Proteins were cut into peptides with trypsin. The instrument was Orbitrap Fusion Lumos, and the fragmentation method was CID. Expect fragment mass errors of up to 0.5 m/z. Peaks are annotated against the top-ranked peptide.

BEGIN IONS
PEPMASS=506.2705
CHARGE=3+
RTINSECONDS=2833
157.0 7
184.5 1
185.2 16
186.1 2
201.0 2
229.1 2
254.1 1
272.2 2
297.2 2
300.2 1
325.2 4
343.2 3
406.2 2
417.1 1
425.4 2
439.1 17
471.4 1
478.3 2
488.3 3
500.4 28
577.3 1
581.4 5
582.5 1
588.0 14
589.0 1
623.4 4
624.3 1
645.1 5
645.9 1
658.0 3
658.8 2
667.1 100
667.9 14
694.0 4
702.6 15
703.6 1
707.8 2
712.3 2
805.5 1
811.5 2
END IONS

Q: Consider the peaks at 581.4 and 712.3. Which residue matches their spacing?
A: The gap amounts to 130.9; the matching residue is methionine (M) at residue mass 131.0.

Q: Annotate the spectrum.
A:
185.2 b2
272.2 b3
325.2 b4-H2O
343.2 b4
425.4 y3
439.1 y12-H2O+++
500.4 parent-H2O+++
581.4 y5
582.5 y5 isotope
588.0 y10++
623.4 y11++
658.0 y12-H2O++
667.1 y12++
702.6 y13++
712.3 y6
811.5 y7

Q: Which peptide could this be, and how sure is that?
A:
* LASAYAEVMGVHIR, 99%

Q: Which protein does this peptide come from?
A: Putative gluconeogenesis factor (L860_02090, A0A9X5LWC3), residues 302 to 315 (shared; other genes: 1).

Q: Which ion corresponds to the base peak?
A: The peak at m/z 667.1 comes from y12++, that is, the last 12 residues (SAYAEVMGVHIR), charge 2+.

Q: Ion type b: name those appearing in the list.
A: b2, b3 and b4.